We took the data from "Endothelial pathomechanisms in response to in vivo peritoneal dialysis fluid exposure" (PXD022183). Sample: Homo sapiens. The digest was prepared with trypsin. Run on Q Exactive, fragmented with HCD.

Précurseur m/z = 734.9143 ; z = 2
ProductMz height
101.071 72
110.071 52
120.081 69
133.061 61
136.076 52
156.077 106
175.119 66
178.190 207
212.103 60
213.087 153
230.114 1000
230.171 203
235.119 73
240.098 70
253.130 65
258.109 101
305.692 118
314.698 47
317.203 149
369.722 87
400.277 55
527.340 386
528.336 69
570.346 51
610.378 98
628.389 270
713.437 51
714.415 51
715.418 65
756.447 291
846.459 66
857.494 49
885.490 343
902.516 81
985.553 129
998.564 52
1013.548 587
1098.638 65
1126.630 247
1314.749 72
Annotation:
ion	m/z
y1 +N	133.06
y2 +P	230.11
b1 +[TMT6plex]-S	317.20
b3 +PL	527.34
b4 +T	628.39
b5 +Q	756.45
b6 +E	885.49
b7 +Q	1013.55
b8 +L	1126.63
y2-H2O	212.10
y2-NH3	213.09
b4-H2O	610.38
a6	857.49
a7	985.55
a8	1098.64
internal QE-H2O	240.10
internal QE	258.11
Imm-Q	101.07
whole tag	230.17
Proposed peptide: [TMT6plex]-SPLTQEQLIPN
Confidence in the match: 99%
Close rivals: none close
Formula: C62[13C]4H110N15[15N]O21
Calculated mass: 1467.8136 Da
Bond coverage: 9 of 10
Order not fixed by the main ion series: P2-L3